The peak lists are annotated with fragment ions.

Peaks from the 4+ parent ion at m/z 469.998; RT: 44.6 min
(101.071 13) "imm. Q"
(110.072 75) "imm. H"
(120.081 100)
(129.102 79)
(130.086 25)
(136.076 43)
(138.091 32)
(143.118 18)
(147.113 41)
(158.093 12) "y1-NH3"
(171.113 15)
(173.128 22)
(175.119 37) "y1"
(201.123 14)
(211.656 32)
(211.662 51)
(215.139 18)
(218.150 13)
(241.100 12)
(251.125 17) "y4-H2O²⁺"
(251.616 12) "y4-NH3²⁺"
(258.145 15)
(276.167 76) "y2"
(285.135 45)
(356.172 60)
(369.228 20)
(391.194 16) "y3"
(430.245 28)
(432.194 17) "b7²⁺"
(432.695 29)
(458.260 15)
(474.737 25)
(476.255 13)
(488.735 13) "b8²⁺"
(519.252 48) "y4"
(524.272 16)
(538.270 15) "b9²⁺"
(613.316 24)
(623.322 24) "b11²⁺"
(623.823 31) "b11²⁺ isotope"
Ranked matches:
  SWVHHDTIVLGIQDTR (confidence 0.99)
Modified residues: none | Molecular formula: C83H129N25O25 | Explained intensity: 34% | Backbone bonds with an ion: 8 of 15 | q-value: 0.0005 | Protein match: Octanoyl-[GcvH]:protein N-octanoyltransferase (lipL, P39648) | Taxon: Bacillus subtilis | Measured neutral mass: 1875.963 Da | Order not shown by the fragments: S1-T7, L10-G11

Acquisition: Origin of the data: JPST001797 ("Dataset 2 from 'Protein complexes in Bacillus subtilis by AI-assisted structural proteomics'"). Organism: Bacillus subtilis subsp. subtilis str. 168. Conditions of this sample: strain: 168; material: cell debris (insoluble fraction); treatment: in-cell crosslinking with DSSO; fraction: SCX 14. Protein cleavage by trypsin. Tandem mass spectra were obtained on Q Exactive HF.